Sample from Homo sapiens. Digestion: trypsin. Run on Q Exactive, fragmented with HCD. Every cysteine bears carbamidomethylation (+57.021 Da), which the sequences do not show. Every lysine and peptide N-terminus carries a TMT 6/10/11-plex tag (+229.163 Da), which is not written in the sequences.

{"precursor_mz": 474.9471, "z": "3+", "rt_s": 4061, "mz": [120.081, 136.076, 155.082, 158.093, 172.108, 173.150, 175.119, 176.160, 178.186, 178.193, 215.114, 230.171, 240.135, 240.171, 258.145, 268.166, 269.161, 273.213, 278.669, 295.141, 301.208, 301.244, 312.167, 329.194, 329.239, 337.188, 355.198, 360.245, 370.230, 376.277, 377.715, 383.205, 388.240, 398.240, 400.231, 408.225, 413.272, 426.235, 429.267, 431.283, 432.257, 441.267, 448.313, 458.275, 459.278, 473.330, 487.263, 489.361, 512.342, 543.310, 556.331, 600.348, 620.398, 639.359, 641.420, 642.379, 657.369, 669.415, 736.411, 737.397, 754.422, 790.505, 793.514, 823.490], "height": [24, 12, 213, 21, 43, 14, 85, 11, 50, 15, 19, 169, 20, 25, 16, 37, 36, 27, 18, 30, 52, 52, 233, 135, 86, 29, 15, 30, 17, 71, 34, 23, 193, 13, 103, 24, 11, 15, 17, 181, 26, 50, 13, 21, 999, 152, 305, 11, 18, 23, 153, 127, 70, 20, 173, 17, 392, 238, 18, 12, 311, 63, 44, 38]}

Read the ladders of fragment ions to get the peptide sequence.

Since the precursor at m/z 474.9471 has charge 3+, its neutral mass is 1421.819 Da.

y ions read from the C-terminal end; the starting point is water plus a proton (19.018):
y1 175.119: +156.101 = R
y3 329.194: +154.075 = a mass that would fit G + P
y4 400.231: +71.037 = A
y5 487.263: +87.032 = S
y6 600.348: +113.085 = L/I
y7 657.369: +57.021 = G
y8 754.422: +97.053 = P
From the end of the y ladder to the whole peptide (MH+): 668.40 = a gap, left open

b series read N-terminus first; origin at a proton (1.007):
b1 301.208: +300.201 = A with the terminal +229.16
b2 388.240: +87.032 = S
b3 459.278: +71.038 = A
b4 556.331: +97.053 = P
b5 669.415: +113.084 = L/I
b7 823.490: +154.075 = a mass that would fit G + P

Putting the steps together: ASAPLPGLSA{154.075}R. This is not a full sequence. I and L are not distinguished.

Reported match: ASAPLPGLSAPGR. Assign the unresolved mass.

PG accounts for the 154.075 gap (calc. 154.074).
The peptide's calculated mass is 1421.819 Da.

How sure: 0.99
Peak annotations: int. PG = 155.082, y1-NH3 = 158.093, y1 = 175.119, y2-NH3 = 215.114, cleaved tag = 230.171, int. GLS-H2O = 240.135, int. GLS = 258.145, int. LPG = 268.166, a1 = 273.213, b1 = 301.208, y3-NH3 = 312.167, y3 = 329.194, int. PGLS = 355.198, a2 = 360.245, b2-H2O = 370.230, y8 2+ = 377.715, y4-NH3 = 383.205, b2 = 388.240, y4 = 400.231, int. PGLSA = 426.235, a3 = 431.283, b3-H2O = 441.267, b3 = 459.278, y5 = 487.263, b4 = 556.331, y6 = 600.348, y7-H2O = 639.359, a5 = 641.420, y7 = 657.369, b5 = 669.415, y8-H2O = 736.411, y8-NH3 = 737.397, y8 = 754.422, b7 = 823.490